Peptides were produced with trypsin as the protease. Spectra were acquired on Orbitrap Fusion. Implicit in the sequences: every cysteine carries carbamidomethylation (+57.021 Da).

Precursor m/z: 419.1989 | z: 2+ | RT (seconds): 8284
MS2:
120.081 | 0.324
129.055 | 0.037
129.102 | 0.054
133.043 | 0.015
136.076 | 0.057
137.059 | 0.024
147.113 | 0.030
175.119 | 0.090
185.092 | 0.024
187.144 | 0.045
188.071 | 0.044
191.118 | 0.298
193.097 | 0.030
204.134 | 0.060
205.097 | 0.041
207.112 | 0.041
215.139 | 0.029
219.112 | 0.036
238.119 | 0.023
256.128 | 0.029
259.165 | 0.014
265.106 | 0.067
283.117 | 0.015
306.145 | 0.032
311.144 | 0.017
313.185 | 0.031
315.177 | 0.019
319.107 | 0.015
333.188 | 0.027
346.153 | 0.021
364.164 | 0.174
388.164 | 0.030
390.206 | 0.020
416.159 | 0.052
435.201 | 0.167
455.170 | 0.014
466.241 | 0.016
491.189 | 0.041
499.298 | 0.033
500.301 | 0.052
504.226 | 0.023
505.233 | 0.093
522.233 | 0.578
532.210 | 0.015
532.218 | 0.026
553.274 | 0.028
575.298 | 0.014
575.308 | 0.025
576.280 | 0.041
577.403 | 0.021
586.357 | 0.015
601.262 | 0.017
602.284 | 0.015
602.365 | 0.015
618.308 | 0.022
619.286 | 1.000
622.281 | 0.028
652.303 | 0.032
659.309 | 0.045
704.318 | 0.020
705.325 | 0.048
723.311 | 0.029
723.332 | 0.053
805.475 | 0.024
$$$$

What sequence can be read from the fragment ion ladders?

Neutral mass 836.383 Da (precursor m/z 419.1989, 2+).

The y series goes from the C-terminus, and its starting value is water plus a proton (19.018):
y1 147.113: +128.095 = K
y2 204.134: +57.021 = G
y3 364.164: +160.030 = C(+57.02)
y4 435.201: +71.037 = A
y5 522.233: +87.032 = S
y6 619.286: +97.053 = P
From the end of the y ladder to the whole peptide (MH+): 218.10 = perhaps A + F (order unknown)

These steps get as far as [gap 218.10]PSACGK, leaving the gaps open.

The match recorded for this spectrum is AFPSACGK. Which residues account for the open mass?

- AF: calculated 218.106, observed 218.10
Peptide mass: 836.385 Da (calculated).

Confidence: 0.99
Fragment matches: [(120.081, "Imm-F"), (129.102, "y1-H2O"), (133.043, "Imm-C(cam)"), (147.113, "y1"), (185.092, "internal PS"), (191.118, "a2"), (204.134, "y2"), (219.112, "b2"), (238.119, "internal PSA-H2O"), (256.128, "internal PSA"), (319.107, "internal SAC"), (346.153, "y3-H2O"), (364.164, "y3"), (416.159, "internal PSAC"), (435.201, "y4"), (504.226, "y5-H2O"), (522.233, "y5"), (619.286, "y6")]